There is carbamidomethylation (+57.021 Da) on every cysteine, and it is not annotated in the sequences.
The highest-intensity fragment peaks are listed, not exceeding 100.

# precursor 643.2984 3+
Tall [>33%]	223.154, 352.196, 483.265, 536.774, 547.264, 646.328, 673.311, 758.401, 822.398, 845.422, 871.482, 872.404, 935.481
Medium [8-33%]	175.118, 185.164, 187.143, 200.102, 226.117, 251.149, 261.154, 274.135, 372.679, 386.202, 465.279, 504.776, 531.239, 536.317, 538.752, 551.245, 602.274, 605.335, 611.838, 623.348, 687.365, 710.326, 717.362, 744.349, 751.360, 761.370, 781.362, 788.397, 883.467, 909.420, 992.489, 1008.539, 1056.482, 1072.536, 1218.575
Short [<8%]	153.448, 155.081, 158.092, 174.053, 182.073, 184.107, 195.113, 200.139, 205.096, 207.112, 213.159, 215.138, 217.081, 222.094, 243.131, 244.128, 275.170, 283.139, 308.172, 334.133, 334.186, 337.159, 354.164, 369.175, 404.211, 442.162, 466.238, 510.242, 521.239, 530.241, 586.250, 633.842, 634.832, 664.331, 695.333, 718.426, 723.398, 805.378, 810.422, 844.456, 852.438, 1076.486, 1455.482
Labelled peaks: 175.118 y1 | 547.264 y5 | 274.135 y5++ | 710.326 y6 | 781.362 y7 | 909.420 y9 | 1056.482 y10 | 200.139 b2 | 531.239 b5 | 602.274 b6 | 673.311 b7 | 337.159 b7++ | 744.349 b8 | 372.679 b8++ | 872.404 b9 | 510.242 b10++ | 1076.486 b11 | 538.752 b11++ | 1218.575 b13 | 158.092 y1-NH3 | 483.265 y5-CH4SO | 530.241 y5-NH3 | 646.328 y6-CH4SO | 717.362 y7-CH4SO | 788.397 y8-CH4SO | 845.422 y9-CH4SO | 992.489 y10-CH4SO | 200.102 GAA internal
Best match: KADTDAAAQFGAAYPM[+15.9949]GAR
Confidence: 0.99
Could also be: n/a
Bonds covered: 12 of 18
Protein: 8-amino-7-oxononanoate synthase (Fjoh_2419, A5FH75)
Protein positions: 66-84
Observed mass: 1926.873 Da
Order not fixed by the main ion series: K1-A2, D3-D5, P15-A18

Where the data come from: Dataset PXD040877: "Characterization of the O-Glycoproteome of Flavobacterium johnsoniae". This sample is of Flavobacterium johnsoniae UW101 origin. The sample: strain: UW101; material: soluble fraction; extract: SDS-PAGE gel bands, trypsin digest. Proteolysis: trypsin. Measured on Orbitrap Fusion Lumos.